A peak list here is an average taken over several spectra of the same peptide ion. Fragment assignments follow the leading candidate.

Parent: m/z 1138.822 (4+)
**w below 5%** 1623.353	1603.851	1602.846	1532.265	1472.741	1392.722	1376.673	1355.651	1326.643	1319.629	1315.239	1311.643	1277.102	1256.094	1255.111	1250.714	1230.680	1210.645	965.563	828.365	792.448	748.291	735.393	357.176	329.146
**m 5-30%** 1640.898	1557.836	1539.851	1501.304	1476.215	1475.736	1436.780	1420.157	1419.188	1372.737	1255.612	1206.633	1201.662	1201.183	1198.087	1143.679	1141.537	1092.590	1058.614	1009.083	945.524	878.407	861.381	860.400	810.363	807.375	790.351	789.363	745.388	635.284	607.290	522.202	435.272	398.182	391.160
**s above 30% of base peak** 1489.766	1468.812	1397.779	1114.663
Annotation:
| m/z | ion |
|---|---|
| 1489.77 | y12 |
| 878.41 | b17-H2O^2 |
| 945.52 | y8 |
| 745.39 | y12^2 |
| 1206.63 | y10 |
| 1476.22 | b28^2 13C |
| 1419.19 | b27^2 |
| 1475.74 | b28^2 |
| 398.18 | internal PWN |
| 1092.59 | y9 |
| 1532.27 | b29^2 |
| 329.15 | b3 |
| 1277.10 | b24^2 |
| 1603.85 | y13 13C |
| 1326.64 | b25^2 |
| 1392.72 | y11 |
| 357.18 | internal EGGI |
| 735.39 | y6 |
| 1602.85 | y13 |
| 1472.74 | y12-NH3 |
Call: AQEGGISEVDSETVAYHFHEPLGVVGQIIPWNFPLLMASWK
Confidence: probable, 90%
PTMs: none
Explained intensity: 25%
Backbone bonds with an ion: 11 of 40
Protein match: Aldehyde dehydrogenase B (aldB, P37685)
Protein positions: 140-180
Species: Escherichia coli
Order not fixed by the main ion series: A1-E3, G4-V24, G26-Q27, P34-L35, L36-K41

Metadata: This one is from Escherichia coli. Note that fragmentation was by HCD.